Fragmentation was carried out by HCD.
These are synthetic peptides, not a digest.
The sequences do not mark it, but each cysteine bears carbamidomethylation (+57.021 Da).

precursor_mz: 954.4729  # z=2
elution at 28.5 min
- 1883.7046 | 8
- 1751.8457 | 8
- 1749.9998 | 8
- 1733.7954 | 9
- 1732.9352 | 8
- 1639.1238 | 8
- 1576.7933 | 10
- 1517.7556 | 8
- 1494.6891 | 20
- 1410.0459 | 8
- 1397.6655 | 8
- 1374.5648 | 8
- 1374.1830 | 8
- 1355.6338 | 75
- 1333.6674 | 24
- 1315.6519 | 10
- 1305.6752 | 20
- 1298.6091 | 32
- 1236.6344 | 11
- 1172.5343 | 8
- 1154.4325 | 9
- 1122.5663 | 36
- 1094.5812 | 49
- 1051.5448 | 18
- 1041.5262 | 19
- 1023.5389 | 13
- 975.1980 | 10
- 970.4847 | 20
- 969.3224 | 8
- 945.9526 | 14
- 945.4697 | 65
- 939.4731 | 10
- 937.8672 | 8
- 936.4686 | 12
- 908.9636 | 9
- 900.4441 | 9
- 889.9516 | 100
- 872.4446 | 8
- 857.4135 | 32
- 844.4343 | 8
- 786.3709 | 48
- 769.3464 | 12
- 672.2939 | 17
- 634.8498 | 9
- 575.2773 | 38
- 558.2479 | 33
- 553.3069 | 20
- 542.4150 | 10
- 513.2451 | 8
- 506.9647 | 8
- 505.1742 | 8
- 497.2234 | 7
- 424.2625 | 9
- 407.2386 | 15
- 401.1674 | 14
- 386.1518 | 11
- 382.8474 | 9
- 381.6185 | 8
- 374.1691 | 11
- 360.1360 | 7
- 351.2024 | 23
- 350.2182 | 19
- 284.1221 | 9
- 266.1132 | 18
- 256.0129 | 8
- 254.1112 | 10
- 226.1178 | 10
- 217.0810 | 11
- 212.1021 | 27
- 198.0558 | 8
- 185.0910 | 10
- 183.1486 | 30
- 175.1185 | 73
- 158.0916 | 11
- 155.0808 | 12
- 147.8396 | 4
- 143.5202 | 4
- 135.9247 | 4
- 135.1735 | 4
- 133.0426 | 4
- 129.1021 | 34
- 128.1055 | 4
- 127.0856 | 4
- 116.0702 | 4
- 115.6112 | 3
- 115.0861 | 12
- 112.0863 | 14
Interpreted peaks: 112.0863 is R-NH3 immonium, 127.0856 is GP-CO internal, 133.0426 is C(cam) immonium, 155.0808 is GP internal, 158.0916 is y1-NH3+, 175.1185 is y1+, 185.0910 is PS internal, 212.1021 is PN internal, 217.0810 is SE internal, 266.1132 is b3-H2O+, 284.1221 is b3+, 374.1691 is y3-NH3+, 401.1674 is PSSE internal, 424.2625 is GPIR internal, 513.2451 is PCALA internal, 553.3069 is b5+, 558.2479 is y5-NH3+, 575.2773 is y5+, 672.2939 is y6-NH3+, 769.3464 is y7-NH3+, 786.3709 is y7+, 857.4135 is y8+, 889.9516 is y17++, 945.4697 is prec-H2O++, 945.9526 is prec-NH3++, 970.4847 is y9+, 1023.5389 is a10+, 1041.5262 is y10+, 1051.5448 is b10+, 1094.5812 is a11+, 1122.5663 is b11+, 1298.6091 is y12+, 1305.6752 is a13+, 1315.6519 is b13-H2O+, 1333.6674 is b13+, 1355.6338 is y13+, 1494.6891 is y14-NH3+, 1517.7556 is b15+, 1733.7954 is b17+
Sequences that fit:
* EGPIRGPCALAPNPSSER | near certain, 99%
Modifications: only the fixed ones | Formula: C79H130N26O27S | Monoisotopic mass: 1906.9319 Da | Precursor error: -0.4 ppm | Neutral mass: 1906.931 Da | Order not shown by the fragments: G2-P3, I4-R5, P7-C8, P12-N13, P14-S15, S16-E17